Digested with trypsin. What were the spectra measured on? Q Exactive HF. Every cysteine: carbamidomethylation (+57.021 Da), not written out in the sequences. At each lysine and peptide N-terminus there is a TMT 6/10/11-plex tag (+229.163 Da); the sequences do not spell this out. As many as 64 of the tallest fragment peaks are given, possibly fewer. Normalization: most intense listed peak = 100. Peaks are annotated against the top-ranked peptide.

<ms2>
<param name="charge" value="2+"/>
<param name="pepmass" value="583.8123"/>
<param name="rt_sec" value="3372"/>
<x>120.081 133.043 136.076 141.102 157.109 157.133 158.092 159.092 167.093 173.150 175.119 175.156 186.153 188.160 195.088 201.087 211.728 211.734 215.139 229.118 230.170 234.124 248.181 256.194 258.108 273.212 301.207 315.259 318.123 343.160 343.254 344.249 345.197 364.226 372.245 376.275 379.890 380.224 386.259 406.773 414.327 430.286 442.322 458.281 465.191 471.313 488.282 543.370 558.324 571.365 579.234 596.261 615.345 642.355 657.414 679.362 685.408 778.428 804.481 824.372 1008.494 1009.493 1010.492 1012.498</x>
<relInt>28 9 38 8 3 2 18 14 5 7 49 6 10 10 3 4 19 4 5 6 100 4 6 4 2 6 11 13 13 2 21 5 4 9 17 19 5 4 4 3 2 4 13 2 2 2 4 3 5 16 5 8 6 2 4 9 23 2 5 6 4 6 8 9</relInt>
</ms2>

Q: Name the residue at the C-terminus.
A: That is arginine (R).

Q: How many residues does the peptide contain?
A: The peptide has 7 residues.

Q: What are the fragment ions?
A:
m/z 120.081: F immonium
m/z 133.043: C(cam) immonium
m/z 157.109: y1-H2O+
m/z 158.092: y1-NH3+
m/z 175.119: y1+
m/z 230.170: tag ion
m/z 315.259: a1+
m/z 318.123: y2-NH3+
m/z 343.160: internal-VEN
m/z 343.254: b1+
m/z 414.327: a2+
m/z 442.322: b2+
m/z 465.191: y3-NH3+
m/z 543.370: a3+
m/z 571.365: b3+
m/z 579.234: y4-NH3+
m/z 596.261: y4+
m/z 657.414: a4+
m/z 685.408: b4+
m/z 824.372: y6+

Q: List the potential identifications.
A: LVENFCR
Certainty: secure
Next best: -

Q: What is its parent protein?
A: Prothrombin (F2, P19221), residues 259 to 265.

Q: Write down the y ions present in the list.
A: y1, y4 and y6.